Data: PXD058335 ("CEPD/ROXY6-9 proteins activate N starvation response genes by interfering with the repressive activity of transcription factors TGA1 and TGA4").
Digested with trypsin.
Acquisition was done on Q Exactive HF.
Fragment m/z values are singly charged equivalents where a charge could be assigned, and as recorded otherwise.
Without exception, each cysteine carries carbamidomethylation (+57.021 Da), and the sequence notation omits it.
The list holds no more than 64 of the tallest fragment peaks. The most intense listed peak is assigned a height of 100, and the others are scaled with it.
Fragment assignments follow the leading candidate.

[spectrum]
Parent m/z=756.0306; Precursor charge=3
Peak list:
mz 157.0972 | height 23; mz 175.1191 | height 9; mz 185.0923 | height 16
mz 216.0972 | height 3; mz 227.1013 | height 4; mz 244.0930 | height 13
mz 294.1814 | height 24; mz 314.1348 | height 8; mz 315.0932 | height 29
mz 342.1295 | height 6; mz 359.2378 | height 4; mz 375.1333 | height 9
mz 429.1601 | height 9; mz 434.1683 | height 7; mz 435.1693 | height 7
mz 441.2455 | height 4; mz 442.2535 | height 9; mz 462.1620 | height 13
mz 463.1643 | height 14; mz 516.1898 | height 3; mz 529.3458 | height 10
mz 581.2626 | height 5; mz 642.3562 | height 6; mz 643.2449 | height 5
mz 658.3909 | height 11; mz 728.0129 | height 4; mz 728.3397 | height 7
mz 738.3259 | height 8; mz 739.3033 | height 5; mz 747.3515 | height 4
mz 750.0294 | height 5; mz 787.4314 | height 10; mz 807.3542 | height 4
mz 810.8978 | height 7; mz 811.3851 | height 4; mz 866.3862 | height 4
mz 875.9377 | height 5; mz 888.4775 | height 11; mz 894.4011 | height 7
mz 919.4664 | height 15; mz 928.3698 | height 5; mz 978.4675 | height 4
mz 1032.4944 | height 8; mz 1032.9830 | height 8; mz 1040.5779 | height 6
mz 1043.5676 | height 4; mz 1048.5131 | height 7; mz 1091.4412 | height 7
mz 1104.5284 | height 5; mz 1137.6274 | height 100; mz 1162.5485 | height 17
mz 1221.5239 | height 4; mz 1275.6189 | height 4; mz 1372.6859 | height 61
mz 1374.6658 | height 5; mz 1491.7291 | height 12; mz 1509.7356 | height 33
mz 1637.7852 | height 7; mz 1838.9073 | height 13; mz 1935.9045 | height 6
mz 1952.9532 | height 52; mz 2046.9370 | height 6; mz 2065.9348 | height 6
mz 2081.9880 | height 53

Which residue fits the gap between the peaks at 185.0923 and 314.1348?
The distance between the peaks is 129.0425, which fits the residue mass of glutamate (E), 129.0426.

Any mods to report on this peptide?
No modifications to list.

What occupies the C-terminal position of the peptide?
Arginine, R.

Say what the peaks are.
y1	175.1191
y3	359.2378
y5	529.3458
y6	658.3909
y7	787.4314
y8	888.4775
y9	1048.5131
y10	1162.5485
y11	1275.6189
y12	1372.6859
y13	1509.7356
y14	1637.7852
y15++	875.9377
y16++	919.4664
y17	1952.9532
y18	2081.9880
b2	185.0923
b3	314.1348
b4	429.1601
b5	516.1898
b8	894.4011
b10	1104.5284
y13-H2O	1491.7291
y14-NH3++	810.8978
y17-NH3	1935.9045
y18-H2O++	1032.4944
y18-NH3++	1032.9830
a2	157.0972
prec-H2O+++	750.0294
internal PE	227.1013
internal PED	342.1295

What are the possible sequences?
{"SPEDSIQHPLNCTEEGLAIR": "confident, 99%"}

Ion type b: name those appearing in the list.
b2, b3, b4, b5, b8 and b10.

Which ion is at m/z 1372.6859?
m/z 1372.6859: y12, the last 12 residues (PLNCTEEGLAIR), charge 1+.